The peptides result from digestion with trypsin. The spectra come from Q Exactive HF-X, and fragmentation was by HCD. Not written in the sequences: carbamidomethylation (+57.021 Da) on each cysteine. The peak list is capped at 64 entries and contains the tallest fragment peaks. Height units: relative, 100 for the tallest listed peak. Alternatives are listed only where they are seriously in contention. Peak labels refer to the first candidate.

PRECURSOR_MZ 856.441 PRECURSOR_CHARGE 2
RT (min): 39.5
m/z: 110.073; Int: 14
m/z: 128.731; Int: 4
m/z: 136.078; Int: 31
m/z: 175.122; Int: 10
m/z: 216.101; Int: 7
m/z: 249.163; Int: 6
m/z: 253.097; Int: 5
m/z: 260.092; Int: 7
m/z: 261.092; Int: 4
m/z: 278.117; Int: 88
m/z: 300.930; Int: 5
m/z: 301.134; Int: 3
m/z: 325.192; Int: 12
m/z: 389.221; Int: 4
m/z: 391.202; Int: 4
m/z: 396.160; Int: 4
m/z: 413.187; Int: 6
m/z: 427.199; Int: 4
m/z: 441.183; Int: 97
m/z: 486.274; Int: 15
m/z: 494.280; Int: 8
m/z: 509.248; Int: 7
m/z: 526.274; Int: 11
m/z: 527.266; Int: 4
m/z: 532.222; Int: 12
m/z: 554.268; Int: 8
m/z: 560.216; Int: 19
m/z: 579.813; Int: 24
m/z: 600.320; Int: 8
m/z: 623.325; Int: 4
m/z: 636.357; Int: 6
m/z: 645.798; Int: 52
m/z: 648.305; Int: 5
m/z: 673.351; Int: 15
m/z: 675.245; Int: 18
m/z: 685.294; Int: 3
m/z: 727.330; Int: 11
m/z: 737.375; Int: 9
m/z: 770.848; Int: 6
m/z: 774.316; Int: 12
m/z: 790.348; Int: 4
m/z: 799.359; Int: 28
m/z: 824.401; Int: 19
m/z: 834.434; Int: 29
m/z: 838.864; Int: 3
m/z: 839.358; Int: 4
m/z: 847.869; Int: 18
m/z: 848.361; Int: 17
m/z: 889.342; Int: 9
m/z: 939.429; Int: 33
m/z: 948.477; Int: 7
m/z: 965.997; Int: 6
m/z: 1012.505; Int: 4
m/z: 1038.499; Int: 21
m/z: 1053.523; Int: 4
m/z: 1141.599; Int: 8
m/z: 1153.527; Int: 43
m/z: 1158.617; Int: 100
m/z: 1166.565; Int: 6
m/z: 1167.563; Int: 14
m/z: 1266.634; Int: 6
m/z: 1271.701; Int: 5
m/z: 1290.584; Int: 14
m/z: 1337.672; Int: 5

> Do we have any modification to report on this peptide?
No reportable modification.

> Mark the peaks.
389.221: y3 +NQK; 486.274: y4 +P; 600.320: y5 +N; 737.375: y6 +H; 834.434: y7 +P; 948.477: y8 +N; 1158.617: y10 +PL; 579.813: y10++; 1271.701: y11 +I; 636.357: y11++; 278.117: b2 +YN; 441.183: b3 +Y; 554.268: b4 +I; 1141.599: y10-NH3; 261.092: b2-NH3; 413.187: a3; 526.274: a4; 325.192: int. PLN; 391.202: int. NYI; 673.351: int. PLNPHN; 110.073: H immonium; 136.078: Y immonium

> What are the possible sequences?
YNYIPLNPHNPNQK
Confidence: secure, 99%
Close rivals: none

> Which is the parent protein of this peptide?
Quinol oxidase subunit 2 (qoxA, A0A1D2L6J8, Brochothrix thermosphacta), residues 285 to 298.